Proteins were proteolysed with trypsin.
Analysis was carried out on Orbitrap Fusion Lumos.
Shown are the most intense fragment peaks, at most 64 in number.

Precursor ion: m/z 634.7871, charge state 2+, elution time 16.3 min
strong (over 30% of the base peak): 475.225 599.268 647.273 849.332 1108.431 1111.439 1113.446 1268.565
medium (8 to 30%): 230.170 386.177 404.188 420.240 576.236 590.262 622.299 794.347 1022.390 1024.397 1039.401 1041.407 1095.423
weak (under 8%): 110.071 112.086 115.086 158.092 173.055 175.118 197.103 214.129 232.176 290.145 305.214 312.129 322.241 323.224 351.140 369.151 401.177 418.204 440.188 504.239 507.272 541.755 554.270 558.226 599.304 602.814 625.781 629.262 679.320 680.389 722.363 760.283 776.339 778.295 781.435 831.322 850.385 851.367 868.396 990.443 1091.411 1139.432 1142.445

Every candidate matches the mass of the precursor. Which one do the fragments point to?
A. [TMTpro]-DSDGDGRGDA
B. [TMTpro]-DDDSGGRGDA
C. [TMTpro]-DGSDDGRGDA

A ([TMTpro]-DSDGDGRGDA). Ion matches (b and y): 11 for A, 8 for B and 9 for C.

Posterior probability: 99%
Peak assignments: 418.204 y(4), 475.225 y(5), 647.273 y(7), 849.332 y(9), 420.240 b(1), 507.272 b(2), 622.299 b(3), 679.320 b(4), 794.347 b(5), 851.367 b(6), 504.239 b(7)^2, 401.177 y(4)-NH3, 629.262 y(7)-H2O, 831.322 y(9)-H2O, 776.339 b(5)-H2O, 990.443 b(7)-NH3, 625.781 precursor-H2O^2, 1268.565 precursor, 386.177 int. GDGR, 112.086 imm(R-NH3), 305.214 intact tag